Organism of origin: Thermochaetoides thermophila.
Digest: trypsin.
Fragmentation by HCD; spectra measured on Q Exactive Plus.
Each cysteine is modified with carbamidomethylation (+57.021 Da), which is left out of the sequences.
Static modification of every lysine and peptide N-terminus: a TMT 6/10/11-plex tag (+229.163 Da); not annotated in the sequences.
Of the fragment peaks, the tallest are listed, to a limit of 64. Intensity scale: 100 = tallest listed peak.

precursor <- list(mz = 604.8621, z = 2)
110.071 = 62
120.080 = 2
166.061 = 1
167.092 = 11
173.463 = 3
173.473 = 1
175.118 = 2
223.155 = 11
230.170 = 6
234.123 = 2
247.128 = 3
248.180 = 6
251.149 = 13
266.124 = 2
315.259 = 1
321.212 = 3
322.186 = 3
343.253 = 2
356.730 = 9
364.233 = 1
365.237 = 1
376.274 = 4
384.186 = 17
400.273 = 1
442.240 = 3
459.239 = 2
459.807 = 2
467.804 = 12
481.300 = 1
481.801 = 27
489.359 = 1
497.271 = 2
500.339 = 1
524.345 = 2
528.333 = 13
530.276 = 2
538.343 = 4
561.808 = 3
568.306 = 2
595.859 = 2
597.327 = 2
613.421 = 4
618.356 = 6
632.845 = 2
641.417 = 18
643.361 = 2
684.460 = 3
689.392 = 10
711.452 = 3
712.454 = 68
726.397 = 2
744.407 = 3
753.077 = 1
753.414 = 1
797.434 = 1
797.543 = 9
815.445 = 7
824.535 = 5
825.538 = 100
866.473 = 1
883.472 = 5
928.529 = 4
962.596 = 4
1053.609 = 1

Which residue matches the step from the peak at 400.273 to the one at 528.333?
gap=128.060; residue=glutamine (Q); residue mass=128.059

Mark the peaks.
mz,ion
247.128,y2
384.186,y3
497.271,y4
568.306,y5
866.473,y8
343.253,b1
400.273,b2
528.333,b3
641.417,b4
712.454,b5
825.538,b6
962.596,b7
481.801,b7++
538.343,b8++
315.259,a1
500.339,a3
613.421,a4
684.460,a5
797.543,a6
595.859,p-H2O++
223.155,internal-LH-CO
251.149,internal-LH
322.186,internal-ALH
364.233,internal-LHI
110.071,imm H
230.170,whole tag

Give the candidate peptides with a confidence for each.
LGQIALHID - 0.99

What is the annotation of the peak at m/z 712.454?
Ion: b5. m/z: 712.454. Corresponds to the first 5 residues (LGQIA), charge 1+.